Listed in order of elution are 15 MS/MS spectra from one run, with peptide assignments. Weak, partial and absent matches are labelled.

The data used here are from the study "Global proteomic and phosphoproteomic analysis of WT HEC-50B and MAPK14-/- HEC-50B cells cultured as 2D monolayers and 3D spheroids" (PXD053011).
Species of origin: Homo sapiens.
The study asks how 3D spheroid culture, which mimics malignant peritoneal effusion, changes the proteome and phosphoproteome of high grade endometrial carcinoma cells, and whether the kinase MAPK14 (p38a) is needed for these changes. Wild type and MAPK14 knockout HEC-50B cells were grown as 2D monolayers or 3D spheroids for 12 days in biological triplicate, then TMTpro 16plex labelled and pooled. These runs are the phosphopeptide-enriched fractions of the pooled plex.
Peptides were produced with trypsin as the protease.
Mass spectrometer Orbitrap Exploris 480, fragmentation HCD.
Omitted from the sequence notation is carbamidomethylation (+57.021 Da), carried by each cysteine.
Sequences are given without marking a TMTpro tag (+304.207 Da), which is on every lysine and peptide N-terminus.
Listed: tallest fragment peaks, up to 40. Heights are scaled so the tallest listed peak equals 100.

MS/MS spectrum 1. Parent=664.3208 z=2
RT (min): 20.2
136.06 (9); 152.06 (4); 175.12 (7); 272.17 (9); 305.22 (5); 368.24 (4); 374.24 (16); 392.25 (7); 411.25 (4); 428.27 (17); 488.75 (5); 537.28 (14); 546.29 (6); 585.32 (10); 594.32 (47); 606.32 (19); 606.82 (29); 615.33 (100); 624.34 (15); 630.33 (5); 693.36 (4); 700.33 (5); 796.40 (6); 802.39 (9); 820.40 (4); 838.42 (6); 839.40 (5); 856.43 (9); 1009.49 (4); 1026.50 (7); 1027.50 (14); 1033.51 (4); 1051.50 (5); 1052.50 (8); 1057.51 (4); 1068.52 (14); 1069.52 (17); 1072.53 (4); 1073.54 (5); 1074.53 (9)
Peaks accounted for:
* 175.12 = y1
* 272.17 = y2
* 305.22 = intact tag
* 411.25 = y3-NH3
* 428.27 = y3
* 615.33 = prec-H3PO4^2+
* 630.33 = y5
* 802.39 = b5-H3PO4
* 838.42 = y7-H2O
* 839.40 = y7-NH3
* 856.43 = y7
Peptide matches: {"S[+79.9663]PESDRPR": "very high"}
Molecular formula: C45[13C]7H88N15[15N]2O21P
Monoisotopic mass: 1326.6254 Da
Bond coverage: 5 of 7
Protein: RNA-binding protein 15 (RBM15, Q96T37)
Protein positions: 656-663
Protein's organism: Homo sapiens

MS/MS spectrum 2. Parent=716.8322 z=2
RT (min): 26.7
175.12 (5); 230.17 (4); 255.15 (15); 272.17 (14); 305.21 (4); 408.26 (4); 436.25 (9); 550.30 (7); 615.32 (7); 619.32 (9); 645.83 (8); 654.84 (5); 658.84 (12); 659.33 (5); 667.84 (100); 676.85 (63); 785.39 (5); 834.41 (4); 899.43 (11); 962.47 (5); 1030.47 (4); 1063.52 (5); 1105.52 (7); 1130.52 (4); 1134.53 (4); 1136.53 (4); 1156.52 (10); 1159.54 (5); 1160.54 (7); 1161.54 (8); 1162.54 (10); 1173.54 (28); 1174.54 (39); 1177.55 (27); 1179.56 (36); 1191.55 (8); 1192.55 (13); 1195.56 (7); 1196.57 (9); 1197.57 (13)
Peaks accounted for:
* 175.12 = y1
* 255.15 = y2-NH3
* 272.17 = y2
* 305.21 = intact tag
* 408.26 = a1
* 436.25 = b1
* 550.30 = b2
* 615.32 = y6
* 619.32 = b3-H3PO4
* 667.84 = prec-H3PO4^2+
* 785.39 = y8-H3PO4
* 834.41 = b6-H3PO4
* 899.43 = y9-H3PO4
* 962.47 = b7-H3PO4
* 1063.52 = b8-H3PO4
Peptide matches: {"MNS[+79.9663]TGGQTPR": "moderate", "MNST[+79.9663]GGQTPR": "very low"}
The site of the modification is ambiguous.
Protein: Protein IWS1 homolog (IWS1, Q96ST2)
Protein positions: 718-727
Protein's organism: Homo sapiens

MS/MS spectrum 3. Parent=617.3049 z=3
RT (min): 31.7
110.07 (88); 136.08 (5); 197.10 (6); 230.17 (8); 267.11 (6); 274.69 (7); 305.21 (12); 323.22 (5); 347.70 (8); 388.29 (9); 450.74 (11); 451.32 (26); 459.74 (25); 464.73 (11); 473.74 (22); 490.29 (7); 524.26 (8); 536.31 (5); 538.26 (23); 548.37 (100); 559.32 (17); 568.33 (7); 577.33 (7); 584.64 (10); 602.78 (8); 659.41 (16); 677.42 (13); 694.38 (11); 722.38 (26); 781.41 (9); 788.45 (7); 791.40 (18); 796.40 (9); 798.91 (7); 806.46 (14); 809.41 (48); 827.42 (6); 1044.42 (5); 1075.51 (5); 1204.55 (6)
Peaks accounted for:
* 110.07 = immonium H
* 136.08 = immonium Y
* 267.11 = int. HE
* 274.69 = y2^2+
* 305.21 = intact tag
* 451.32 = y1
* 473.74 = b6-H3PO4^2+
* 490.29 = b2
* 538.26 = b7-H3PO4^2+
* 548.37 = y2
* 559.32 = b3-H2O
* 577.33 = b3
* 584.64 = prec-H3PO4^3+
* 602.78 = b8-H3PO4^2+
* 659.41 = y3-H2O
* 677.42 = y3
* 722.38 = b4-H2O
* 788.45 = y4-H2O
* 806.46 = y4
* 809.41 = b5-H3PO4
* 1075.51 = b7-H3PO4
* 1204.55 = b8-H3PO4
Peptide matches: {"GQSYS[+79.9663]HEEPK": "moderate", "GQS[+79.9663]YSHEEPK": "very low"}
The site of the modification is ambiguous.
Protein: Probable ribonuclease ZC3H12C (ZC3H12C, Q9C0D7)
Protein positions: 687-696
Protein's organism: Homo sapiens

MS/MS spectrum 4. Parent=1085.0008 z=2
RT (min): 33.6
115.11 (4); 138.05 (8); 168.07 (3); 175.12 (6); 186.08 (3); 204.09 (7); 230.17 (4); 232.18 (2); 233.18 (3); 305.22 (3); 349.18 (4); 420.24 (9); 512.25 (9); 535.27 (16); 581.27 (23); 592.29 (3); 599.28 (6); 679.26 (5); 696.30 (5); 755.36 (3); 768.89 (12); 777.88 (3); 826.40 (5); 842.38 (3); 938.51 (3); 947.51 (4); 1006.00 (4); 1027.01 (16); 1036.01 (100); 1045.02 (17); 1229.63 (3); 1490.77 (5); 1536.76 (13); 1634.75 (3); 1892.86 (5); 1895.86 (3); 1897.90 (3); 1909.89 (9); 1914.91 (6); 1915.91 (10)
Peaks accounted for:
* 175.12 = y1
* 305.22 = intact tag
* 349.18 = y3
* 420.24 = b1
* 512.25 = y4
* 535.27 = b2
* 581.27 = y5-H3PO4
* 592.29 = b3
* 679.26 = y5
* 696.30 = y6-H3PO4
* 755.36 = b4
* 768.89 = y11-H3PO4^2+
* 826.40 = y12-H3PO4^2+
* 842.38 = b5
* 1036.01 = prec-H3PO4^2+
* 1229.63 = y8-H3PO4
* 1490.77 = b8
* 1536.76 = y11-H3PO4
* 1634.75 = y11
Peptide matches: {"DDGYSTKDS[+79.9663]YSSR": "very high"}
Molecular formula: C76[13C]14H140N19[15N]4O36P
Monoisotopic mass: 2167.9920 Da
Bond coverage: 9 of 12

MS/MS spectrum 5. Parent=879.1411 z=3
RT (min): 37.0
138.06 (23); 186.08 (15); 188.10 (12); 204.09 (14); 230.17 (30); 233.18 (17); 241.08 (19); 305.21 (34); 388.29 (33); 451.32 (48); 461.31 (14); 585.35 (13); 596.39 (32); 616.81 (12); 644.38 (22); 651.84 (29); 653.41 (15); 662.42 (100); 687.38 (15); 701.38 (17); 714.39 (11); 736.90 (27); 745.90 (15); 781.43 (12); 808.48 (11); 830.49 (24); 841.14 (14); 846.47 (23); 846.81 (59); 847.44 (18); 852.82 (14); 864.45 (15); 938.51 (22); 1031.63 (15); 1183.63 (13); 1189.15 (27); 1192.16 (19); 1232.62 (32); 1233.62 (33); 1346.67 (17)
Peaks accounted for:
* 305.21 = intact tag
* 451.32 = y1
* 461.31 = b1
* 596.39 = y5^2+
* 616.81 = b9-H3PO4^2+
* 644.38 = b3-H2O
* 653.41 = y6^2+
* 662.42 = y3
* 864.45 = b5
* 938.51 = b12-H3PO4^2+
* 1232.62 = b9-H3PO4
* 1233.62 = b9-H3PO4 isotope
* 1346.67 = b10-H3PO4
Peptide matches: {"RNSSDS[+79.9663]AIDNPKPNK": "moderate", "RNS[+79.9663]SDSAIDNPKPNK": "very low"}
The site of the modification is ambiguous.
Protein: Transcriptional regulator ATRX (ATRX, P46100)
Protein positions: 701-715
Protein's organism: Homo sapiens

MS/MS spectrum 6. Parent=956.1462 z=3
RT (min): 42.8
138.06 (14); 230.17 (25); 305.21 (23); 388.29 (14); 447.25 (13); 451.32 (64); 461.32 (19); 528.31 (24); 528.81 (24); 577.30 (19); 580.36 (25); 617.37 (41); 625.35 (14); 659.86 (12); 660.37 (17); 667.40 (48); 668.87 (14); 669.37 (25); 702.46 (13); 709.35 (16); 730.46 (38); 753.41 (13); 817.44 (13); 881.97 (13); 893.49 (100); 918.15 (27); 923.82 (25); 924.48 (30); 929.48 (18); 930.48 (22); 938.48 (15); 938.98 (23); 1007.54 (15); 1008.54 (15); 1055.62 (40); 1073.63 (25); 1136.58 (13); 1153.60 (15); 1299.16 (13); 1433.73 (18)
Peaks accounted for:
* 305.21 = intact tag
* 447.25 = y5^2+
* 451.32 = y1
* 461.32 = b1
* 528.31 = b7-H3PO4^2+
* 528.81 = b7-H3PO4^2+ isotope
* 577.30 = b7^2+
* 580.36 = y2
* 617.37 = b3-H3PO4
* 625.35 = b9-H3PO4^2+
* 667.40 = y3
* 668.87 = b10-H3PO4^2+
* 730.46 = b4-H3PO4
* 893.49 = y5
* 938.48 = b15-H3PO4^2+
* 938.98 = b15-H3PO4^2+ isotope
* 1007.54 = y6
* 1008.54 = y6 isotope
* 1055.62 = b7-H3PO4
* 1136.58 = y7
* 1153.60 = b7
Peptide matches: {"RSS[+79.9663]LPLDHGSPAQENPESEK": "moderate", "RS[+79.9663]SLPLDHGSPAQENPESEK": "very low"}
The site of the modification is ambiguous.
Protein: DENN domain-containing protein 4C (DENND4C, Q5VZ89)
Protein positions: 1276-1295
Protein's organism: Homo sapiens

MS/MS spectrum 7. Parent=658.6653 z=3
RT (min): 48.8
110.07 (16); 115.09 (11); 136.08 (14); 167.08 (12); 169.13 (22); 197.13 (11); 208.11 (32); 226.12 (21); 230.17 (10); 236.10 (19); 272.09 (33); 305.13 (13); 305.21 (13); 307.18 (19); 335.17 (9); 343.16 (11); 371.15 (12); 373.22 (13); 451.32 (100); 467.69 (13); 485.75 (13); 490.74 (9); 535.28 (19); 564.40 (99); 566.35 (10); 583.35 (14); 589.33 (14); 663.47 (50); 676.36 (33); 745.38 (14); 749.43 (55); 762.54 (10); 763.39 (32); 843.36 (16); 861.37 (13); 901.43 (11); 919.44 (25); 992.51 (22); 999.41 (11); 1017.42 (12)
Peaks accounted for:
* 169.13 = int. PV-CO
* 197.13 = int. PV
* 305.21 = intact tag
* 451.32 = y1
* 564.40 = y2
* 589.33 = b3-H3PO4
* 663.47 = y3
* 676.36 = b4-H3PO4
* 762.54 = y4
* 763.39 = b5-H3PO4
* 843.36 = b5-H2O
* 861.37 = b5
* 1017.42 = b7-H3PO4
Peptide matches: {"T[+79.9663]NSSSSS[+79.9663]PVVLK": "low", "TNS[+79.9663]SSSS[+79.9663]PVVLK": "low", "TNSS[+79.9663]SSS[+79.9663]PVVLK": "very low"}
The site of the modification is ambiguous.
Protein: BRCA2-interacting transcriptional repressor EMSY (EMSY, Q7Z589)
Protein positions: 207-218
Protein's organism: Homo sapiens

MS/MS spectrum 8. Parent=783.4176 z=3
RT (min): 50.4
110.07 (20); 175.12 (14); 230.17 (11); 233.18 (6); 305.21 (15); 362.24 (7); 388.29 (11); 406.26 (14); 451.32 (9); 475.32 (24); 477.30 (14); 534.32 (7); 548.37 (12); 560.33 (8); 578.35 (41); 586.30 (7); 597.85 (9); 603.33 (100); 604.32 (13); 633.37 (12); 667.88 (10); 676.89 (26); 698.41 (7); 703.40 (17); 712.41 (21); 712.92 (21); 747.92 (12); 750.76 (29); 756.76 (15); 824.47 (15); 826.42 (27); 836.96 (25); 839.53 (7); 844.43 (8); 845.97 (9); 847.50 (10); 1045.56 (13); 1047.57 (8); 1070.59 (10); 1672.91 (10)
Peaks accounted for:
* 175.12 = y1
* 305.21 = intact tag
* 406.26 = b1
* 477.30 = b2
* 560.33 = b3-H2O
* 578.35 = b3
* 586.30 = y5-NH3
* 603.33 = y5
* 712.92 = b8^2+
* 750.76 = prec-H3PO4^3+
* 824.47 = b11-H3PO4^2+
* 826.42 = y8-H3PO4
* 836.96 = y13-H3PO4^2+
* 847.50 = int. PPGYK
* 1672.91 = y13-H3PO4
Peptide matches: {"TATPPGYKPGS[+79.9663]PPSFR": "high"}
Molecular formula: C92[13C]14H165N22[15N]4O31P
Monoisotopic mass: 2347.2223 Da
Bond coverage: 6 of 15
Protein: Atrophin-1 (ATN1, P54259)
Protein positions: 651-666
Protein's organism: Homo sapiens

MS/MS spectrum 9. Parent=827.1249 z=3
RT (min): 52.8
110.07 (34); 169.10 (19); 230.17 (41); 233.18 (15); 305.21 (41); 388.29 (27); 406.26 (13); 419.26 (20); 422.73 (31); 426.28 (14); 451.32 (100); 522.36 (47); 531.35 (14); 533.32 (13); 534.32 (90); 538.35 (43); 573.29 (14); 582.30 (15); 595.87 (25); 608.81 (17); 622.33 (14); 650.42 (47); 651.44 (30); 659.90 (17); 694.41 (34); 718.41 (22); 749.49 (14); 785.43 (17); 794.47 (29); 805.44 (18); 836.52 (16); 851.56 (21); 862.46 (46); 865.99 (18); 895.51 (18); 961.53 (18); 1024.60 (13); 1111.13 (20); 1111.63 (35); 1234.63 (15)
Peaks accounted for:
* 305.21 = intact tag
* 419.26 = b1
* 426.28 = b2^2+
* 451.32 = y1
* 531.35 = b4^2+
* 538.35 = y2
* 595.87 = b5^2+
* 651.44 = y3
* 659.90 = b6^2+
* 694.41 = b7-H3PO4^2+
* 794.47 = prec-H3PO4^3+
* 851.56 = b2
* 865.99 = b10-H3PO4^2+
* 895.51 = y5
Peptide matches: {"NKPLEQS[+79.9663]VEDLSK": "very high"}
Molecular formula: C87[13C]21H183N20[15N]6O36P
Monoisotopic mass: 2478.3553 Da
Bond coverage: 9 of 12
Protein: Formin-like protein 1 (FMNL1, O95466)
Protein positions: 178-190
Protein's organism: Homo sapiens

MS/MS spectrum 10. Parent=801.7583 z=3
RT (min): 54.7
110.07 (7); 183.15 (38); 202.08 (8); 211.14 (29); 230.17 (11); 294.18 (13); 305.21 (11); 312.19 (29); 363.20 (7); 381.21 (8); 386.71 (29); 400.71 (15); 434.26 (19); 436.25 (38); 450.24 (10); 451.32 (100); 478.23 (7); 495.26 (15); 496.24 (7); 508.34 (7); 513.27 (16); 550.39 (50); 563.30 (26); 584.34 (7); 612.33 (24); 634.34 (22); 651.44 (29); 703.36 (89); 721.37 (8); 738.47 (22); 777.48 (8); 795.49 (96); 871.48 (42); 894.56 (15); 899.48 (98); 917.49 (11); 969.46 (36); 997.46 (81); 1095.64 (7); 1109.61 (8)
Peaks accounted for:
* 183.15 = int. PL-CO
* 202.08 = int. SN
* 211.14 = int. PL
* 294.18 = int. PVP
* 305.21 = intact tag
* 312.19 = int. PLT
* 434.26 = b1
* 451.32 = y1
* 513.27 = int. PLTSN
* 550.39 = y2
* 563.30 = b2
* 612.33 = int. PLTSNV
* 634.34 = b3
* 651.44 = y3
* 703.36 = b4-H3PO4
* 738.47 = y4
* 777.48 = y5-H2O
* 795.49 = y5
* 894.56 = y6
* 899.48 = b6-H3PO4
* 969.46 = a6
* 997.46 = b6
* 1095.64 = y8
* 1109.61 = b8-H3PO4
Peptide matches: {"EEAS[+79.9663]PVPLTSNVGSTVK": "very high"}
Molecular formula: C89[13C]14H174N21[15N]4O37P
Monoisotopic mass: 2402.2591 Da
Bond coverage: 11 of 16
Protein: Synergin gamma (SYNRG, Q9UMZ2)
Protein positions: 717-733
Protein's organism: Homo sapiens

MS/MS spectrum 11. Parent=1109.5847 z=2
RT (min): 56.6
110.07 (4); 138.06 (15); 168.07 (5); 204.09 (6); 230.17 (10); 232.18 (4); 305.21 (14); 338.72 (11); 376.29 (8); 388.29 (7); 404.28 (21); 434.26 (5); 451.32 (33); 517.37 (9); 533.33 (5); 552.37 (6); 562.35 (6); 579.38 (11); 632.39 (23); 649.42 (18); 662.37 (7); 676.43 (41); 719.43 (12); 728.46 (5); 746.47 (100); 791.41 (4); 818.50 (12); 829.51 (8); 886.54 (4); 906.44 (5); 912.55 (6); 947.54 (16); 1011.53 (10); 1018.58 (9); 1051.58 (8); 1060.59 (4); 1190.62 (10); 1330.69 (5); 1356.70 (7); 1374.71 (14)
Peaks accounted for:
* 305.21 = intact tag
* 376.29 = a1
* 404.28 = b1
* 451.32 = y1
* 517.37 = b2
* 552.37 = y2
* 632.39 = b3
* 649.42 = y3
* 719.43 = b4
* 728.46 = y4-H2O
* 746.47 = y4
* 818.50 = b5
* 829.51 = y5-H3PO4
* 947.54 = b6
* 1018.58 = b7
* 1060.59 = prec-H3PO4^2+
* 1190.62 = b9
* 1374.71 = b11-H3PO4
Peptide matches: {"VLDSVEAGDTT[+79.9663]PPTK": "high"}
Molecular formula: C81[13C]14H159N18[15N]4O35P
Monoisotopic mass: 2217.1427 Da
Bond coverage: 12 of 14
Protein: Phosphatase and actin regulator 4 (PHACTR4, Q8IZ21)
Protein positions: 18-32
Protein's organism: Homo sapiens

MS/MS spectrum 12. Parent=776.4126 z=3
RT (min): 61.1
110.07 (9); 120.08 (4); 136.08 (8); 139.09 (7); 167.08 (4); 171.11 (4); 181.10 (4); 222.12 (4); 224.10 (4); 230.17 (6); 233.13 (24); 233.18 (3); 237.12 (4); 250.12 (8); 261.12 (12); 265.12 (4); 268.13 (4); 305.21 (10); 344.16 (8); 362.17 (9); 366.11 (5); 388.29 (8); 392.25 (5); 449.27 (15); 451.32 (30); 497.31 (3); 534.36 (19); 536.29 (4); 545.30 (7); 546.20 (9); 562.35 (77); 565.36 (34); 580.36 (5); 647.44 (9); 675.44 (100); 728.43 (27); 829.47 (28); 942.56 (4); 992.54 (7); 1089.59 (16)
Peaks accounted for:
* 136.08 = immonium Y
* 171.11 = int. GI
* 233.13 = int. PY-CO
* 237.12 = int. YT-CO
* 261.12 = int. PY
* 265.12 = int. YT
* 305.21 = intact tag
* 344.16 = int. TPY-H2O
* 362.17 = int. TPY
* 366.11 = int. PTS[+79.9663]
* 392.25 = b1
* 449.27 = b2
* 451.32 = y1
* 534.36 = a3
* 536.29 = y6-H2O^2+
* 545.30 = y6^2+
* 562.35 = b3
* 565.36 = y2
* 647.44 = a4
* 675.44 = b4
* 728.43 = y3
* 829.47 = y4
* 942.56 = b7-H3PO4
* 992.54 = y5
* 1089.59 = y6
Peptide matches: {"SGIIPTS[+79.9663]PTPYTYNK": "moderate", "SGIIPT[+79.9663]SPTPYTYNK": "very low", "SGIIPTSPT[+79.9663]PYTYNK": "very low"}
The site of the modification is ambiguous.
Protein: MAP kinase-activated protein kinase 5 (MAPKAPK5, Q8IW41)
Protein positions: 206-220
Protein's organism: Homo sapiens

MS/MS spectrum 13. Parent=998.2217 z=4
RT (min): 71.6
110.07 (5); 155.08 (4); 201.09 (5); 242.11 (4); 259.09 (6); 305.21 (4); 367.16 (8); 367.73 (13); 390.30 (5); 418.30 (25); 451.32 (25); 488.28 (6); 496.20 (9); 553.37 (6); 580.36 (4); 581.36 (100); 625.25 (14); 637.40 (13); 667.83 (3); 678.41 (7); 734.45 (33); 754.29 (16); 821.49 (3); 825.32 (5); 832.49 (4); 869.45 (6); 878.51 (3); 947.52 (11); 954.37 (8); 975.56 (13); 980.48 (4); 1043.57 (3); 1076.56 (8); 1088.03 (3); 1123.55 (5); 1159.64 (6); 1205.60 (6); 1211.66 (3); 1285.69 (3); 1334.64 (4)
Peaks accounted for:
* 110.07 = immonium H
* 155.08 = int. PG
* 201.09 = int. EA
* 242.11 = int. SPG
* 259.09 = int. EE
* 305.21 = intact tag
* 367.16 = int. PPGD
* 367.73 = y3^2+
* 390.30 = a1
* 418.30 = b1
* 451.32 = y1
* 488.28 = y6^2+
* 496.20 = int. PPGDE
* 553.37 = a2
* 581.36 = b2
* 625.25 = int. PPGDEE
* 637.40 = y2
* 678.41 = b3
* 734.45 = y3
* 821.49 = y4
* 832.49 = b5
* 878.51 = y5
* 947.52 = b6
* 975.56 = y6
* 1076.56 = b7
* 1159.64 = y8
* 1205.60 = b8
* 1285.69 = y10-H3PO4
* 1334.64 = b9
Peptide matches: {"LYPPGDEEEAELADSSGLYHEGS[+79.9663]PSPGSPWK": "moderate", "LYPPGDEEEAELADS[+79.9663]SGLYHEGSPSPGSPWK": "very low", "LYPPGDEEEAELADSS[+79.9663]GLYHEGSPSPGSPWK": "very low"}
The site of the modification is ambiguous.
Protein: NFATC2-interacting protein (NFATC2IP, Q8NCF5)
Protein positions: 146-176
Protein's organism: Homo sapiens

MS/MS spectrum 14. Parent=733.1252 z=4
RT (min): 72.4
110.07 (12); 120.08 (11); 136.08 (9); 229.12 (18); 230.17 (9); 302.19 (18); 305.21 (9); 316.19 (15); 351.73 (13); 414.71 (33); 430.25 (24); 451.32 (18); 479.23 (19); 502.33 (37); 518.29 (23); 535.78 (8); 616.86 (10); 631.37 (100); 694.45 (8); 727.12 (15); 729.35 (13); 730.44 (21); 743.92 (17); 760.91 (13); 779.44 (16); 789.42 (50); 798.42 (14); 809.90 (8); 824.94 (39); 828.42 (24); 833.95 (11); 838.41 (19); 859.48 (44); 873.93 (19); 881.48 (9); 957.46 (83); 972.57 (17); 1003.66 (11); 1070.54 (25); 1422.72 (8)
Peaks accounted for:
* 229.12 = int. VE
* 305.21 = intact tag
* 451.32 = y1
* 502.33 = y6^2+
* 518.29 = b3-H3PO4
* 616.86 = y8-H3PO4^2+
* 631.37 = b4-H3PO4
* 694.45 = y3
* 729.35 = b4
* 730.44 = b5-H3PO4
* 760.91 = y12-H3PO4^2+
* 789.42 = y13-H3PO4^2+
* 809.90 = y12^2+
* 824.94 = y14-H3PO4^2+
* 828.42 = b5
* 838.41 = y13^2+
* 859.48 = b6-H3PO4
* 873.93 = y14^2+
* 881.48 = y15-H3PO4^2+
* 957.46 = b6
* 972.57 = b7-H3PO4
* 1003.66 = y6
* 1070.54 = b7
Peptide matches: {"S[+79.9663]GSIVELIAGGGSSCS[+79.9663]PVLSRK": "low", "SGS[+79.9663]IVELIAGGGSSCS[+79.9663]PVLSRK": "low"}
The site of the modification is ambiguous.
Protein: Huntingtin (HTT, P42858)
Protein positions: 417-438
Protein's organism: Homo sapiens

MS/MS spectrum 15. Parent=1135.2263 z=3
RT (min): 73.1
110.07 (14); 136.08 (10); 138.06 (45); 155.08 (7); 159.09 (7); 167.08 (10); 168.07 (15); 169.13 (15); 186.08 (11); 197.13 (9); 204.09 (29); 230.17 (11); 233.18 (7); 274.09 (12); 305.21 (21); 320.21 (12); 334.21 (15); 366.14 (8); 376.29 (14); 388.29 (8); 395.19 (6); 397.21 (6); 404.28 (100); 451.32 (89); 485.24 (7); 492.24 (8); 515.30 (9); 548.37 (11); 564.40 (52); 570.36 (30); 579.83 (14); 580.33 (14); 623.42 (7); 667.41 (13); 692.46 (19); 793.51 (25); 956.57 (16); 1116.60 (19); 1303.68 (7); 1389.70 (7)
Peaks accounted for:
* 136.08 = immonium Y
* 155.08 = int. GP
* 159.09 = immonium W
* 169.13 = int. PV-CO
* 197.13 = int. PV
* 305.21 = intact tag
* 376.29 = a1
* 395.19 = int. PPAE
* 397.21 = int. PVAE
* 404.28 = b1
* 451.32 = y1
* 492.24 = int. PPPAE
* 564.40 = y2
* 570.36 = b3-H3PO4
* 667.41 = b4-H3PO4
* 692.46 = y3
* 793.51 = y4
* 956.57 = y5
* 1116.60 = y6
Peptide matches: {"VPS[+79.9663]PPPPAEMSSGPVAESWCYTQIK": "high"}
Molecular formula: C137[13C]14H234N31[15N]4O47PS2
Monoisotopic mass: 3402.6526 Da
Bond coverage: 7 of 24
Protein: Speckle-type POZ protein (SPOP, O43791)
Protein positions: 4-28
Protein's organism: Homo sapiens